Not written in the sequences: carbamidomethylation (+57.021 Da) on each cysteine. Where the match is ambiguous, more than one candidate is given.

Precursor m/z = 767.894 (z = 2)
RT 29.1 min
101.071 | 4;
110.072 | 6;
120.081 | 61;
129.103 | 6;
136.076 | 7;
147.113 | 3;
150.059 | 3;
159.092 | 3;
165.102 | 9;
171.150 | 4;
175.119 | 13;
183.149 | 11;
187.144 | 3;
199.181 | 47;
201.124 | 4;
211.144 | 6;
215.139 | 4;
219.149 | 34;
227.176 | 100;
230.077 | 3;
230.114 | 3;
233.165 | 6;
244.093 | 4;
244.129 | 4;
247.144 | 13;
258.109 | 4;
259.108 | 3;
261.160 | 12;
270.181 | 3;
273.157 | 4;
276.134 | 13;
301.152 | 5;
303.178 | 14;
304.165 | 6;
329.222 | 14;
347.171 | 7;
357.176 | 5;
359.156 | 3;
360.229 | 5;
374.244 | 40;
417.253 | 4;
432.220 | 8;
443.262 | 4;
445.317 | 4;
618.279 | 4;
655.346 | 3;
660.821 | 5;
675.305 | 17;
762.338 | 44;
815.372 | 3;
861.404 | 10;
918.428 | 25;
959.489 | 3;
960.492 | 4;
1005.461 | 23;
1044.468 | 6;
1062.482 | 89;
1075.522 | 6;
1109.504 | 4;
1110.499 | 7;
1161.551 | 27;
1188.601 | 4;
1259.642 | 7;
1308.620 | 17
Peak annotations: 120.081 = Imm-F, 175.119 = y1, 199.181 = a2, 219.149 = internal FV-CO, 227.176 = b2, 233.165 = internal LF-CO, 244.093 = internal GGE, 244.129 = internal VGS, 247.144 = internal FV, 258.109 = internal EGA, 261.160 = internal LF, 301.152 = internal VGSG, 303.178 = y3, 304.165 = internal FVG, 360.229 = internal LFV, 374.244 = b3, 417.253 = internal LFVG, 432.220 = y4, 618.279 = y6, 675.305 = y7, 762.338 = y8, 861.404 = y9, 918.428 = y10, 1005.461 = y11, 1044.468 = y12-H2O, 1062.482 = y12, 1161.551 = y13, 1308.620 = y14
Leading candidate: ILFVGSGVSGGEEGAR, 0.99
Modified residues: none; Species: Saccharomyces cerevisiae; Termini: one end was not made by the enzyme

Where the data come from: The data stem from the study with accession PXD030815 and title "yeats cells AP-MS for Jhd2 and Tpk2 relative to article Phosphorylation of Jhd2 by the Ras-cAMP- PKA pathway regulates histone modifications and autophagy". The sample was sourced from Saccharomyces cerevisiae. Recorded for this sample: material: affinity-purified protein complexes from cell lysate; medium: YPD rich medium; time: grown to OD600 1.0; extract: anti-FLAG or IgG bead affinity purification, on-bead trypsin digest. Peptides were produced with trypsin as the protease. Instrument: Q Exactive HF (fragmentation by HCD).